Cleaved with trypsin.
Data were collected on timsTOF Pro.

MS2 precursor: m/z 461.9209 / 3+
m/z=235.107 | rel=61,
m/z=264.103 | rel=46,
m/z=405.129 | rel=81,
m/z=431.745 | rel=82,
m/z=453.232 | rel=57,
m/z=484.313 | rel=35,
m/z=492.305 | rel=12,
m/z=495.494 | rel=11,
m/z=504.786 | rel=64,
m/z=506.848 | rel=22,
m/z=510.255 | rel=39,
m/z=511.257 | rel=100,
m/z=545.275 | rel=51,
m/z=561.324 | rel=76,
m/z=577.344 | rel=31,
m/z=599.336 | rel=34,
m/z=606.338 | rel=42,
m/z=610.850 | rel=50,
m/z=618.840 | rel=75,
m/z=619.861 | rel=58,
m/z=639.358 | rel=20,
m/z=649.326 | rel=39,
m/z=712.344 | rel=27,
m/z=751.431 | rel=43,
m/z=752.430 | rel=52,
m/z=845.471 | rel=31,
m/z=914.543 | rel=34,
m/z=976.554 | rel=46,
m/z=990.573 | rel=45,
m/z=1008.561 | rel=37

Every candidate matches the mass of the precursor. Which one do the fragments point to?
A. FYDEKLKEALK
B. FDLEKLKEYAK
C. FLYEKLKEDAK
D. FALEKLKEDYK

B; FDLEKLKEYAK. Counting the matched b and y ions gives 1 for A, 6 for B, 1 for C and 1 for D.

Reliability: 0.99
Peak annotations: a2 = 235.107; y7-NH3²⁺ = 431.745; y8²⁺ = 504.786; y4 = 510.255; y9²⁺ = 561.324; y10²⁺ = 618.840; y6 = 751.431; y8-H2O = 990.573; y8 = 1008.561